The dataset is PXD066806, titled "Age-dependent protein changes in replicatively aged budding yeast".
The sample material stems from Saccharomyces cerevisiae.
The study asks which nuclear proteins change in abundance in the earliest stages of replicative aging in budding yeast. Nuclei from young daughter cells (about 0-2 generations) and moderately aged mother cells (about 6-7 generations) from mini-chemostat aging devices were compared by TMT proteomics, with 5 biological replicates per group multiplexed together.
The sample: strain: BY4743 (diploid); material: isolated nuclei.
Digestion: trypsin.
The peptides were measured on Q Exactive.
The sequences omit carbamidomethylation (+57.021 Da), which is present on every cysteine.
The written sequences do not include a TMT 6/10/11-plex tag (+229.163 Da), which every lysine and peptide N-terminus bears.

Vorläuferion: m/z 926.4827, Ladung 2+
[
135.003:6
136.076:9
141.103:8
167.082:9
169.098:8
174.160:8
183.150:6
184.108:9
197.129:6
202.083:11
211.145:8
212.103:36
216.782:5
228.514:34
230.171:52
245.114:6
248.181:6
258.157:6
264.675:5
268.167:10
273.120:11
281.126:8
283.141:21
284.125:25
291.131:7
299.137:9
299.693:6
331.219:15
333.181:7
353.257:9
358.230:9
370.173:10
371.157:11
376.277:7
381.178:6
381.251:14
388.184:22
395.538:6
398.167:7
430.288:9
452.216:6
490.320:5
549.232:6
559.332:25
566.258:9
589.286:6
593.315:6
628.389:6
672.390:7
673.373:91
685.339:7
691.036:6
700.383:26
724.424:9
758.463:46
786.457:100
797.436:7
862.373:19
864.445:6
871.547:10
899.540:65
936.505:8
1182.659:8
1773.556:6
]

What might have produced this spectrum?
TVENLIPADPANPNSA - very strong

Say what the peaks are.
{"291.131": "y3 +NSA", "388.184": "y4 +P", "331.219": "b1 +T", "430.288": "b2 +V", "559.332": "b3 +E", "673.373": "b4 +N", "786.457": "b5 +L", "899.540": "b6 +I", "1182.659": "b9 +PAD", "273.120": "y3-H2O", "370.173": "y4-H2O", "371.157": "y4-NH3", "758.463": "a5", "871.547": "a6", "281.126": "internal-PNS-H2O", "283.141": "internal-PAN", "284.125": "internal-PAD", "299.137": "internal-PNS", "381.178": "internal-PADP", "398.167": "internal-DPAN", "452.216": "internal-PADPA", "566.258": "internal-PADPAN", "230.171": "tag ion"}

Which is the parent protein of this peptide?
Acetyl-CoA carboxylase (ACC1, Q00955), residues 1898 to 1913.

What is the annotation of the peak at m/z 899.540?
The annotation at m/z 899.540 is b6, which stands for the first 6 residues (TVENLI), charge 1+.

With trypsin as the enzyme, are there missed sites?
Missed sites: 0.

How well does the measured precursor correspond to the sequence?
Error in ppm: -3.7 (calculated m/z 926.4861).